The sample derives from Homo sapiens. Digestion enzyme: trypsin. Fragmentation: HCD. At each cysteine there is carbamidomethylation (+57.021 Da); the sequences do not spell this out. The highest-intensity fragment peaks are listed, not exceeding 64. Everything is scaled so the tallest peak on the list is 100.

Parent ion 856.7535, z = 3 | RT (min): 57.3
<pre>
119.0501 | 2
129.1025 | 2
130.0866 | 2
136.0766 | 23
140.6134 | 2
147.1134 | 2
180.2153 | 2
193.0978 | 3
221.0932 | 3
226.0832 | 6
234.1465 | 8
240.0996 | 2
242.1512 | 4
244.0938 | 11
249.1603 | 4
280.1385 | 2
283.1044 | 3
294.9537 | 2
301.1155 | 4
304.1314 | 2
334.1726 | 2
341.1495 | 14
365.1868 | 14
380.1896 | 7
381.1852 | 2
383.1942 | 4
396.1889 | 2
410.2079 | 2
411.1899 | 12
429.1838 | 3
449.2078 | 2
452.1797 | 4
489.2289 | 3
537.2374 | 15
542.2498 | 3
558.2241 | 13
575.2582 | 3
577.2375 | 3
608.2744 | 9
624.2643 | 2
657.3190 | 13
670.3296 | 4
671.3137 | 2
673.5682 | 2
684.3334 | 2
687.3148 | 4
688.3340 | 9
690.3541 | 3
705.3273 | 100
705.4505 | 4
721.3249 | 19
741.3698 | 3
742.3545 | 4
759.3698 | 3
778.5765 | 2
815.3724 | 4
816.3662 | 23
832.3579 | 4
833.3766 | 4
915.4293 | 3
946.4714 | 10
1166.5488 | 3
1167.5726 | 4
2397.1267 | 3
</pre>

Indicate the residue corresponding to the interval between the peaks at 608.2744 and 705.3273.
Gap of 97.0529 observed, consistent with residue mass 97.0528 for proline (P).

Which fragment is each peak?
y7 (705.33), y8-NH3 (816.37), imm. Y (136.08), y5 (537.24), y3 (365.19), internal PAGD (341.15), b5-NH3 (558.22), b4-NH3 (411.19), internal NE (244.09), y9 (946.47), b6 (688.33), y6 (608.27), y2 (234.15), internal NE-H2O (226.08), y7-H2O (687.31), internal LQ (242.15), internal NEG (301.12), b7-NH3 (742.35), y8-H2O (815.37), b6-H2O (670.33), y8 (833.38), y11 (1166.55), internal GY (221.09), internal GY-CO (193.10), b7 (759.37), b7-H2O (741.37), internal NEG-H2O (283.10), b5 (575.26), b9-H2O (915.43), y1 (147.11), b6-NH3 (671.31), y1-H2O (129.10), b4-H2O (410.21), b2-H2O (240.10), y1-NH3 (130.09)

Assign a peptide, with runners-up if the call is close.
QEGLM[Oxidation]IASSLLNEGYLQPAGDMSK
Chance of being right: 99%

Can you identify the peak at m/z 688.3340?
m/z 688.3340: b6, the first 6 residues (QEGLMI), charge 1+.

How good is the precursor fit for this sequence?
Error in ppm: +5.4 (calculated m/z 856.7489).

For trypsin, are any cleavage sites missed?
None present.